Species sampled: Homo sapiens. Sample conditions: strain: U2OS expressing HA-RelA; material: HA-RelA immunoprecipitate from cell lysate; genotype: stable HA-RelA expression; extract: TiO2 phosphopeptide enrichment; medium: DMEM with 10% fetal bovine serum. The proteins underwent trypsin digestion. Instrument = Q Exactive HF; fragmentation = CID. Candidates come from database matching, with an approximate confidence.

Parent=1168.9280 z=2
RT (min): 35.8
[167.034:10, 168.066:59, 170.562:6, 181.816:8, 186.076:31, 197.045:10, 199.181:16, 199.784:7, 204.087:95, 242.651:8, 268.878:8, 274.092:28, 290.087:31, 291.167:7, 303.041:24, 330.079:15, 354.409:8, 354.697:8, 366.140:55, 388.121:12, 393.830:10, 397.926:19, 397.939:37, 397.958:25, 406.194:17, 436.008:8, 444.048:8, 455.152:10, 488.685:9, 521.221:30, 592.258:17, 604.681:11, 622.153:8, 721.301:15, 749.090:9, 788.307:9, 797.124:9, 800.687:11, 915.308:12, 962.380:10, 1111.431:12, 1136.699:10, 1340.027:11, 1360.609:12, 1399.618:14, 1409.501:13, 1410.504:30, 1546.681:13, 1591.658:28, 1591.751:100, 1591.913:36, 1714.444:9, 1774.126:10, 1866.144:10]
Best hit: ILEGDNGMDS(ph)DMEEEADDGSK
Probability: 0.90
PTMs: phosphorylation on S10 | Precursor error: +3.0 ppm | Backbone bonds with an ion: 5 of 20 | Protein: Caspase activity and apoptosis inhibitor 1 (CAAP1, Q9H8G2) | Taxon: Homo sapiens | Stretches of unproven order: I1-E14, G19-K21
Labelled peaks: 199.181 a(2) | 291.167 y(3) | 406.194 y(4) | 521.221 y(5) | 592.258 y(6) | 721.301 y(7) | 1409.501 y(13)-H3PO4